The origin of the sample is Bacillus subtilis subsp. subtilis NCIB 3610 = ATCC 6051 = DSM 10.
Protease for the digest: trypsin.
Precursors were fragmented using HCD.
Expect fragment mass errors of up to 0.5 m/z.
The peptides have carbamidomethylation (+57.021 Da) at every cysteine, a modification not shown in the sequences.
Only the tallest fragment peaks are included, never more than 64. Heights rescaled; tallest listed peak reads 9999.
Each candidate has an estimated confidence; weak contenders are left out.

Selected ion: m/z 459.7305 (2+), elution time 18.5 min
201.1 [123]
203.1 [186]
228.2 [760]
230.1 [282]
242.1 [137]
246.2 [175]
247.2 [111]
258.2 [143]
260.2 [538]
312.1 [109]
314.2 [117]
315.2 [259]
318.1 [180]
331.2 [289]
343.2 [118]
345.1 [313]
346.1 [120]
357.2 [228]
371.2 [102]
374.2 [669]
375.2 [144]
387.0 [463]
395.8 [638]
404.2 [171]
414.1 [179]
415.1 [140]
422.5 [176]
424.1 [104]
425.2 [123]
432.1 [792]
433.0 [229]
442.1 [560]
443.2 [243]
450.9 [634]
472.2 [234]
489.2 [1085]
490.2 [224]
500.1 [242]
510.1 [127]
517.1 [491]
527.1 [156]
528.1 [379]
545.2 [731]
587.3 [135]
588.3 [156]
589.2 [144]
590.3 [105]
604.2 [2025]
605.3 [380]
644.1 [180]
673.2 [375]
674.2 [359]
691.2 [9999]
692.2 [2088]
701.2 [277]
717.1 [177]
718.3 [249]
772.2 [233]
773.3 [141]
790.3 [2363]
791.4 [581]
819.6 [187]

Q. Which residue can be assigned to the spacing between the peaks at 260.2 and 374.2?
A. The separation is 114.0, consistent with asparagine (N) at residue mass 114.0.

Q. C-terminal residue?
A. Lysine, K.

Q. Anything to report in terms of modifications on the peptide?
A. No modifications to list.

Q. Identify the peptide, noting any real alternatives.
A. GAVSDDNLK
Confidence: 99%

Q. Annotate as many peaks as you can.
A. 228.2 -> b3; 260.2 -> y2; 315.2 -> b4; 357.2 -> y3-NH3; 374.2 -> y3; 375.2 -> y3 isotope; 395.8 -> y7 2+; 472.2 -> y4-NH3; 489.2 -> y4; 490.2 -> y4 isotope; 517.1 -> a6; 545.2 -> b6; 604.2 -> y5; 605.3 -> y5 isotope; 673.2 -> y6-H2O; 691.2 -> y6; 692.2 -> y6 isotope; 772.2 -> b8; 790.3 -> y7; 791.4 -> y7 isotope

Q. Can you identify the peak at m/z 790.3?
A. What appears at m/z 790.3 is y7, namely the last 7 residues (VSDDNLK), charge 1+.